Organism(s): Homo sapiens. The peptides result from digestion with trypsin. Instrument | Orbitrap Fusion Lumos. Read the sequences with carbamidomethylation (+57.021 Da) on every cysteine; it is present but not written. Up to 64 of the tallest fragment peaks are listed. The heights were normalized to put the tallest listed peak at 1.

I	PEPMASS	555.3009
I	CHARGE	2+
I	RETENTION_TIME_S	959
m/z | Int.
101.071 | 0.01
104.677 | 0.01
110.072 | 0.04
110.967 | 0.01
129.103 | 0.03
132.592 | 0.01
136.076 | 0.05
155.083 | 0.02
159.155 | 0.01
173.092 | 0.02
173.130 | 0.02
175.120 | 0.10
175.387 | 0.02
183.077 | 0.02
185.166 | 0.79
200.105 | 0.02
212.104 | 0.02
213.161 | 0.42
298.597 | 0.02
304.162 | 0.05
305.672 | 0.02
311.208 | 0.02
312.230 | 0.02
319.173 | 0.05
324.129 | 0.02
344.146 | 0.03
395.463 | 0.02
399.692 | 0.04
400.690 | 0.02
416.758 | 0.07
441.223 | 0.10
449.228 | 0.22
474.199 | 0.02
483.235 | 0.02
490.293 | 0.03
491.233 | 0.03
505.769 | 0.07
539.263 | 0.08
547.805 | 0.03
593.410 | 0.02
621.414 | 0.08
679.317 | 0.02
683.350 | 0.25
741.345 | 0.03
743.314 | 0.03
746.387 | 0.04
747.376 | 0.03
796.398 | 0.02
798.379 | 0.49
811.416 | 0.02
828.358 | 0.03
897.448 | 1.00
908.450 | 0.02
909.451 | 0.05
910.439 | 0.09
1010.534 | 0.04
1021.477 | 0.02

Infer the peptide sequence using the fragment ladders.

Precursor m/z 555.3009 at 2+ works out to 1108.587 Da neutral mass.

y series, read from the C-terminus, beginning at water plus a proton (19.018):
y1 175.120: +156.102 = R
y2 304.162: +129.042 = E
y3 441.223: +137.061 = H
y5 683.350: +242.127 = possibly E + L/I, or K + N
y6 798.379: +115.029 = D
y7 897.448: +99.069 = V
y8 1010.534: +113.086 = L/I
Last y -> MH+ (whole peptide): 99.06 = V

Series: b; read from: N-terminus; start: a proton (1.007):
b2 213.161: +212.154 = possibly L/I + V
b3 312.230: +99.069 = V

Combined: VLVD[242.127 Da]HER. These steps give only the mass of each gap. Each L may be isoleucine.

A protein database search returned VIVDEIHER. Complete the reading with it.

The gap of 242.127 is EI, calculated 242.127.
The peptide's calculated mass is 1108.588 Da.

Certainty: 99%
Fragment assignments: 110.072: imm. H; 175.120: y1; 185.166: a2; 213.161: b2; 304.162: y2; 312.230: b3; 344.146: internal-VDE; 399.692: y6++; 441.223: y3; 449.228: y7++; 505.769: y8++; 683.350: y5; 798.379: y6; 897.448: y7; 1010.534: y8